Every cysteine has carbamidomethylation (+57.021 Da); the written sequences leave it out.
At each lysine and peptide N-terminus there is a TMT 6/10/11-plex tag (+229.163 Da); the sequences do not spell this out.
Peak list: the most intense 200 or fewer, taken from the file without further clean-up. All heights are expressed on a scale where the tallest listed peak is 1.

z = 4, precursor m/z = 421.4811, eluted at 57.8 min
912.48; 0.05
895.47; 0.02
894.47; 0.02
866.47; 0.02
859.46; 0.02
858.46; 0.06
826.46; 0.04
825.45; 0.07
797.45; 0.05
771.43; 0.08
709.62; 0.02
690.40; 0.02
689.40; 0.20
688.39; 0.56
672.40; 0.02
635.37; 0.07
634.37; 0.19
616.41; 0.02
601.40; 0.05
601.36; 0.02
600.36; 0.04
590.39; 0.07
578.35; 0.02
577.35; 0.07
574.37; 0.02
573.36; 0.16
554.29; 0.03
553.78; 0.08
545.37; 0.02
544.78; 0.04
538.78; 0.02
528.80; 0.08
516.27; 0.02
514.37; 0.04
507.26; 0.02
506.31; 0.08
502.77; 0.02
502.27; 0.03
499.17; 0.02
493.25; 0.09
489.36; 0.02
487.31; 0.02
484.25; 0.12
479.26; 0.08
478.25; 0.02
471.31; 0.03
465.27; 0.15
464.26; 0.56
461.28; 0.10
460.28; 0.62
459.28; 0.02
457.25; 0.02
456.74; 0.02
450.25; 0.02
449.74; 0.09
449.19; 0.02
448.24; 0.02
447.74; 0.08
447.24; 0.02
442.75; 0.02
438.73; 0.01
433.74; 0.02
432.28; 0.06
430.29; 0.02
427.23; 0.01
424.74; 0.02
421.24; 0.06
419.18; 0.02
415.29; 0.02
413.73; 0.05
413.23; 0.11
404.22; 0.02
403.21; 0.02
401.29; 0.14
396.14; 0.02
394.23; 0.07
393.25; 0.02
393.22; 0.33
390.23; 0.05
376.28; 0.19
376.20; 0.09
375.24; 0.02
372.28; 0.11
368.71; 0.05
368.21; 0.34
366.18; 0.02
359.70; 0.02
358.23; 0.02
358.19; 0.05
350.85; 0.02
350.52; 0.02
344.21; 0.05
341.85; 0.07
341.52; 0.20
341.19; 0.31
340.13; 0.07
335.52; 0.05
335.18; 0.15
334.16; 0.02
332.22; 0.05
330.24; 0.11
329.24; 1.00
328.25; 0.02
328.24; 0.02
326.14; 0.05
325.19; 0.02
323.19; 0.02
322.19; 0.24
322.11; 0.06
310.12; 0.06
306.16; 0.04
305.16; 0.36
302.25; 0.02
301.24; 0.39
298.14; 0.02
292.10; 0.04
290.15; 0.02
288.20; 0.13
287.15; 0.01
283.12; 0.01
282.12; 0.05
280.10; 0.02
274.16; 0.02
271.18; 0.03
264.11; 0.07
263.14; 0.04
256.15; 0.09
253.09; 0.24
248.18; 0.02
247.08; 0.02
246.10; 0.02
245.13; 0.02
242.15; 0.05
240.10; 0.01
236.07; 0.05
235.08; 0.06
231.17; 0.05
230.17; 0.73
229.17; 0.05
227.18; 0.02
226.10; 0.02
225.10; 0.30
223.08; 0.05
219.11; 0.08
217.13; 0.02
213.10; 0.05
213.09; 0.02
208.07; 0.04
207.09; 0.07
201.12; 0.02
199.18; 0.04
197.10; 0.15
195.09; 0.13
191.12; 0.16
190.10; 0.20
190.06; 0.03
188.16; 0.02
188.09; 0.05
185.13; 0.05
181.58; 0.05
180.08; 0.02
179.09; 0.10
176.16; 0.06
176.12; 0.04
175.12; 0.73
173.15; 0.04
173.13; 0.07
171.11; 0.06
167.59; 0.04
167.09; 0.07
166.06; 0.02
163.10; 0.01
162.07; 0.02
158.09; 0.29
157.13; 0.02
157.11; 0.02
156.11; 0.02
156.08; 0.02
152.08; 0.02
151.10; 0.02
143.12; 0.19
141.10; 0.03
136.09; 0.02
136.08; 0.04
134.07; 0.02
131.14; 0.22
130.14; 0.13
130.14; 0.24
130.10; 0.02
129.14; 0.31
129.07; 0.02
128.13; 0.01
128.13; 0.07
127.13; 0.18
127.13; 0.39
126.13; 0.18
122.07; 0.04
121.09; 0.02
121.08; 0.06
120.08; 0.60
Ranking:
1) VMLDHSHGLAAFR (secure, 99%)
Mods: only the fixed ones
Chemical formula: C72[13C]4H120N21[15N]O19S
Precursor error: +1.6 ppm
Cleavages seen: 12 of 12
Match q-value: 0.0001
Protein: Gamma-glutamylaminecyclotransferase (Ggact, Q923B0)
Location: 19-31
Species: Mus musculus
Observed mass: 1681.895 Da
Peak assignments: [(120.08, "immonium F"), (121.08, "immonium F M+1"), (126.13, "reporter ion"), (127.13, "reporter ion"), (127.13, "reporter ion"), (128.13, "reporter ion"), (128.13, "reporter ion"), (129.14, "reporter ion"), (130.14, "reporter ion"), (130.14, "reporter ion"), (131.14, "reporter ion"), (143.12, "int GL-CO"), (157.11, "y1-H2O"), (157.13, "int LA-CO"), (158.09, "y1-NH3"), (167.09, "int HG-CO"), (171.11, "int GL"), (175.12, "y1"), (176.12, "y1 M+1"), (185.13, "int LA"), (191.12, "int AF-CO"), (195.09, "int HG"), (197.10, "int HS-CO"), (207.09, "int HS-H2O"), (219.11, "int AF"), (225.10, "int HS"), (226.10, "int HS M+1"), (230.17, "tag ion"), (231.17, "tag ion M+1"), (242.15, "int GLA"), (253.09, "int DH"), (264.11, "int SHG-H2O"), (282.12, "int SHG"), (283.12, "int SHG M+1"), (290.15, "int AAF"), (301.24, "a1"), (302.25, "a1 M+1"), (305.16, "y2-NH3"), (306.16, "y2-NH3 M+1"), (322.11, "int DHS-H2O"), (322.19, "y2"), (323.19, "y2 M+1"), (329.24, "b1"), (330.24, "b1 M+1"), (340.13, "int DHS"), (350.52, "b7³⁺"), (350.85, "b7³⁺ M+1"), (366.18, "int LDH"), (376.20, "y3-NH3"), (393.22, "y3"), (394.23, "y3 M+1"), (404.22, "b5-H2O²⁺"), (413.23, "b5²⁺"), (413.73, "b5²⁺ M+1"), (419.18, "int HSHG"), (432.28, "a2"), (447.24, "y4-NH3"), (447.74, "b6-H2O²⁺"), (448.24, "b6-H2O²⁺ M+1"), (456.74, "b6²⁺"), (457.25, "b6²⁺ M+1"), (460.28, "b2"), (461.28, "b2 M+1"), (464.26, "y4"), (465.27, "y4 M+1"), (516.27, "b7-H2O²⁺"), (544.78, "b8-H2O²⁺"), (545.37, "a3"), (553.78, "b8²⁺"), (554.29, "b8²⁺ M+1"), (573.36, "b3"), (574.37, "b3 M+1"), (577.35, "y5"), (578.35, "y5 M+1"), (634.37, "y6"), (635.37, "y6 M+1"), (688.39, "b4"), (689.40, "b4 M+1"), (690.40, "b4 M+2"), (771.43, "y7"), (797.45, "a5"), (825.45, "b5"), (826.46, "b5 M+1"), (858.46, "y8"), (859.46, "y8 M+1"), (894.47, "b6-H2O"), (895.47, "b6-H2O M+1"), (912.48, "b6")]

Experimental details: This sample is of Mus musculus origin. Sample conditions: material: liver. The protein sample was treated with trypsin for digestion. Mass spectrometer used: Q Exactive HF.